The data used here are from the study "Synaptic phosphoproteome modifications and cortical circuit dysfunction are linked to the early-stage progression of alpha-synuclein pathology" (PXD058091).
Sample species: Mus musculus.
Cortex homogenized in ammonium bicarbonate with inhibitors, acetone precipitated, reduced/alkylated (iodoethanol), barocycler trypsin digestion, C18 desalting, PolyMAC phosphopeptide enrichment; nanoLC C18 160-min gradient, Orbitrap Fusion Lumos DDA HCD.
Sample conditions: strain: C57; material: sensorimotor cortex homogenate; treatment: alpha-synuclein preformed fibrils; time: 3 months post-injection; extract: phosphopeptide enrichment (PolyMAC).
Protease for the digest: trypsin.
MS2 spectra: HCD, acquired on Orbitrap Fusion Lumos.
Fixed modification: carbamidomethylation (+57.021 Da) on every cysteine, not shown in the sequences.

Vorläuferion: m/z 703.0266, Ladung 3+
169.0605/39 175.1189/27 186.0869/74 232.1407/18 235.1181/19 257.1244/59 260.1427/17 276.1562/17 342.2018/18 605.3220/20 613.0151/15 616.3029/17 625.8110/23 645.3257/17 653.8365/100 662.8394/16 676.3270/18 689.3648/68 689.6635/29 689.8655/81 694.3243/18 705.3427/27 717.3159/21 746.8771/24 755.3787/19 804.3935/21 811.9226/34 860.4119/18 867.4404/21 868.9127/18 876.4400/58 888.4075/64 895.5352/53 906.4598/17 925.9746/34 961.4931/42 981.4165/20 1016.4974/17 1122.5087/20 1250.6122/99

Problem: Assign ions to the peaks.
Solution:
169.0605,b2-NH3
186.0869,b2
235.1181,PH internal
257.1244,b3
260.1427,MK internal
276.1562,y2
342.2018,VEL internal
625.8110,y10^2
676.3270,y5
755.3787,y12^2
811.9226,y13^2
867.4404,y14-H2O^2
876.4400,y14^2
888.4075,y7
925.9746,y15^2
961.4931,y16^2
1016.4974,y8
1250.6122,y10

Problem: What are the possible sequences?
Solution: GQAVELMKPHKPDREDEK
Estimated confidence: 99%

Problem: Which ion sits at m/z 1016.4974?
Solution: At m/z 1016.4974 the ion is y8, which denotes the last 8 residues (KPDREDEK), charge 1+.

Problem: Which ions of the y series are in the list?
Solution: y2, y5, y7, y8, y10, y12, y13, y14, y15 and y16.